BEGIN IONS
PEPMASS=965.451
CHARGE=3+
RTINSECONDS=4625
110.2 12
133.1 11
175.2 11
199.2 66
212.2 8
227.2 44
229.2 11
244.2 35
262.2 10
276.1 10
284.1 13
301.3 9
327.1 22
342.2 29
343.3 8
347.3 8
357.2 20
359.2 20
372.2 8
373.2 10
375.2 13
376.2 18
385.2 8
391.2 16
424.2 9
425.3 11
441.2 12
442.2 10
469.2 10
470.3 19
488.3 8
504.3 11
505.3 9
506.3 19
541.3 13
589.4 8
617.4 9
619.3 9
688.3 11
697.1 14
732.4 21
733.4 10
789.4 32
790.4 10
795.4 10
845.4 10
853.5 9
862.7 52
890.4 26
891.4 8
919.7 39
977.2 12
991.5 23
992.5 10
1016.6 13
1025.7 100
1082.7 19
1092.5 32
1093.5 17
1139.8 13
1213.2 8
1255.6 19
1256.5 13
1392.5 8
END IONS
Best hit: LLDQFNNPDNPYAHYTTTGPEIW(+31.99)R
Probability correct: 0.90
Mods: dioxidation on W23; Matched intensity: 69%; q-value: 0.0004; Precursor neutral mass: 2893.331 Da; Order not fixed by the main ion series: P11-A13, P20-E21, I22-W23
Annotation: [(110.2, "imm. H"), (175.2, "y1"), (199.2, "a2"), (227.2, "b2"), (342.2, "b3"), (375.2, "y2-H2O"), (376.2, "y2-NH3"), (470.3, "b4"), (488.3, "y3-H2O"), (506.3, "y3"), (589.4, "a5"), (617.4, "b5"), (697.1, "y11++"), (732.4, "y5"), (733.4, "y5 13C"), (789.4, "y6"), (790.4, "y6 13C"), (845.4, "b7"), (853.5, "y14-H2O++"), (862.7, "y14++"), (890.4, "y7"), (891.4, "y7 13C"), (919.7, "y15++"), (977.2, "y16++"), (991.5, "y8"), (992.5, "y8 13C"), (1016.6, "y17-H2O++"), (1025.7, "y17++"), (1082.7, "y18++"), (1092.5, "y9"), (1093.5, "y9 13C"), (1139.8, "y19++"), (1213.2, "y20++"), (1255.6, "y10"), (1256.5, "y10 13C"), (1392.5, "y11")]

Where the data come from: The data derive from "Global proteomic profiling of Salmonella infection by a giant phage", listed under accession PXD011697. Origin (species): Salmonella phage SPN3US. Sample conditions: material: cells; medium: M9CA medium with glucose. The sample was digested using trypsin. The experiment used Orbitrap Fusion Lumos as its mass spectrometer. Fragment masses are of low resolution, good to about 0.5 m/z.